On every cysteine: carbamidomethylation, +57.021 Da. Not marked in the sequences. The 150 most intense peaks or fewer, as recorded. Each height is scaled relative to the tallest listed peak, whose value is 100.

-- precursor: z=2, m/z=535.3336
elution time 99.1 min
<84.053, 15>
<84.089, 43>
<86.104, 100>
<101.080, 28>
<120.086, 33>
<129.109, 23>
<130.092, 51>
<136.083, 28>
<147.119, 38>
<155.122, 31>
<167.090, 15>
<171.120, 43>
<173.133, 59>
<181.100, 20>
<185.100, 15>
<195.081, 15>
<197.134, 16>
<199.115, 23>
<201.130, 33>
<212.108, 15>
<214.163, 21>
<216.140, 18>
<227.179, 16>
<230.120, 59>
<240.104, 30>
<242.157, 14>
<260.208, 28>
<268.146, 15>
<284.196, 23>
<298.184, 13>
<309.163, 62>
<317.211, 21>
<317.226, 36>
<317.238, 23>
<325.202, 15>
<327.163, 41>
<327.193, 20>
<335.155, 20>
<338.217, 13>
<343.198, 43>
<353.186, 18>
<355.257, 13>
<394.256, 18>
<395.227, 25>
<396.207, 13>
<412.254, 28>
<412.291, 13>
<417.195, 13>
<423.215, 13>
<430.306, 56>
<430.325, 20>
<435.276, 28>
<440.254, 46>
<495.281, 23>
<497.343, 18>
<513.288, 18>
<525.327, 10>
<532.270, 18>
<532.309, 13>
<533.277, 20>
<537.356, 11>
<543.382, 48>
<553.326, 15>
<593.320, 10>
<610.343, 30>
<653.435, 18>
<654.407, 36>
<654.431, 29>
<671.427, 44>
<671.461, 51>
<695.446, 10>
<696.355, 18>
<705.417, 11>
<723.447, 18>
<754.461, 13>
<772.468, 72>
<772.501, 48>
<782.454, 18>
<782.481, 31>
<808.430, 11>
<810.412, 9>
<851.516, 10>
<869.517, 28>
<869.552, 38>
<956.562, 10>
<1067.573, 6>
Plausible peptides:
1) LSPTQILGIK [99%]
Molecular formula: C49H88N12O14
Error: -1.5 ppm
Bonds covered: 9 of 9
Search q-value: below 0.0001
Fragment annotation:
y1 +K 147.119
y2 +I 260.208
y3 +G 317.211
y4 +L 430.306
y5 +I 543.382
y6 +Q 671.461
y7 +T 772.501
y8 +P 869.552
y8 2+ 435.276
y9 +S 956.562
b2 +LS 201.130
b3 +P 298.184
y1-NH3 130.092
y4-H2O 412.291
y6-NH3 654.407
y7-H2O 754.461
y8-H2O 851.516
a2 173.133
internal-ILG 284.196
internal-TQI 343.198
internal-QILG 412.254
internal-PTQI 440.254

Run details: Sample details: organism: Helicobacter pylori. Protein cleavage by trypsin.